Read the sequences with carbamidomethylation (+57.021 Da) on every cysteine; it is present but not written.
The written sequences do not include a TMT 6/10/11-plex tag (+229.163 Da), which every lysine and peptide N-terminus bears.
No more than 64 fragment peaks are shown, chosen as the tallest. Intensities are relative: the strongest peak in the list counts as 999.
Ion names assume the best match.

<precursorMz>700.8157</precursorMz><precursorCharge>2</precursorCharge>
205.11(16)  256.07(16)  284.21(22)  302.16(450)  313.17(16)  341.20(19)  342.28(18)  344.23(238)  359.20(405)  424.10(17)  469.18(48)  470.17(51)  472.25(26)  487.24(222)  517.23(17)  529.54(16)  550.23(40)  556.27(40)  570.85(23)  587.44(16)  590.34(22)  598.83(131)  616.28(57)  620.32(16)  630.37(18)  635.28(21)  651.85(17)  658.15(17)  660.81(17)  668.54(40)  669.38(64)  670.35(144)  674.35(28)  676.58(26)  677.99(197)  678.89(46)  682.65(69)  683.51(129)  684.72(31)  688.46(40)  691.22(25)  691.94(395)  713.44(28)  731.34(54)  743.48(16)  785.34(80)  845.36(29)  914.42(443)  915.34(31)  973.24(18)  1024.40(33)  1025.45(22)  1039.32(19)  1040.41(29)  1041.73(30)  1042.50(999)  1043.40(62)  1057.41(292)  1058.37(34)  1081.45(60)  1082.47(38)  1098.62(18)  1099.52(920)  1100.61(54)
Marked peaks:
  205.11 y1 +W
  302.16 y2 +P
  359.20 y3 +G
  487.24 y4 +Q
  616.28 y5 +E
  731.34 y6 +D
  845.36 y7 +N
  1057.41 y9 +PD
  344.23 b1 +N
  556.27 b3 +PD
  670.35 b4 +N
  785.34 b5 +D
  914.42 b6 +E
  1042.50 b7 +Q
  1099.52 b8 +G
  284.21 y2-H2O
  469.18 y4-H2O
  470.17 y4-NH3
  713.44 y6-H2O
  1040.41 y9-NH3
  1024.40 b7-H2O
  1081.45 b8-H2O
  691.94 p-H2O++
  915.34 b6 13C
  1043.40 b7 13C
  1058.37 y9 13C
  1100.61 b8 13C
Putative peptide: NPDNDEQGPW (confident)
Modifications: only the fixed ones | Theoretical neutral mass: 1399.6207 Da | Precursor mass error: -2.8 ppm | Cleavages seen: 8 of 9 | Cleavage: one end was not made by the enzyme | Order not fixed by the main ion series: P2-D3

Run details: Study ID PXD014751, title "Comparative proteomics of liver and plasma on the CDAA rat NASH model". Origin (species): Rattus norvegicus. Sample details: strain: Han Wistar (RjHan:WI); time: 12 weeks on diet; diet: CDAA and CSAA animals mixed in one TMT plex. Proteins were subjected to digestion with trypsin. Fragmentation was carried out by CID, with Orbitrap Fusion Lumos as the instrument. MS2 resolution: low (0.5 m/z tolerance).